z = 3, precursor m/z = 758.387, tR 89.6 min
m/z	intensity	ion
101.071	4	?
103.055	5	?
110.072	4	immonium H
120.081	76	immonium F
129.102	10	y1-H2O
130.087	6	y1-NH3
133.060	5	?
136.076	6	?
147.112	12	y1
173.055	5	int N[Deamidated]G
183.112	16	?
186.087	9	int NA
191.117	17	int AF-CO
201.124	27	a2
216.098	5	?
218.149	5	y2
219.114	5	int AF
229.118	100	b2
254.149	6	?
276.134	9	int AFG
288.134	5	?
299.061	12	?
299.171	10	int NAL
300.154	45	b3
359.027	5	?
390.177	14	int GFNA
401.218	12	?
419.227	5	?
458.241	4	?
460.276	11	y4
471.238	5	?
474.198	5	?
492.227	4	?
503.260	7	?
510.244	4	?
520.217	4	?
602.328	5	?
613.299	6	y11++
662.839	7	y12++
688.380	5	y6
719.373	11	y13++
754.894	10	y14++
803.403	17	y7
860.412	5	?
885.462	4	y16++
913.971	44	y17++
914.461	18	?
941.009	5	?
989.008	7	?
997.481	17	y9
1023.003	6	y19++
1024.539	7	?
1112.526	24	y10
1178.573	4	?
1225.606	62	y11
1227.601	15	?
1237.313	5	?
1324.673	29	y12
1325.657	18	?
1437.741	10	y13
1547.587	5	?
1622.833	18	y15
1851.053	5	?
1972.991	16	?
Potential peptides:
1. LDAFGFNALVLN[Deamidated]GHDIDELAK (99%)
Formula: C103H157N25O33
Theoretical neutral mass: 2272.1376 Da
Explained intensity: 73%
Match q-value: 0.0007
Order not shown by the fragments: L1-D2, G13-H14, I16-D17, E18-L19

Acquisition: The sample comes from Drosophila melanogaster. Sperm in LDS buffer with reducing agent, 1D SDS-PAGE, in-gel trypsin digestion; nano C18 EASY-spray column, 120 min acetonitrile gradient; Q Exactive, data-dependent Top 20 MS/MS. Sample conditions: strain: w1118; material: sperm from seminal vesicles; time: 7 days old; medium: cornmeal medium. The enzyme used for digestion was trypsin. Acquired on Q Exactive.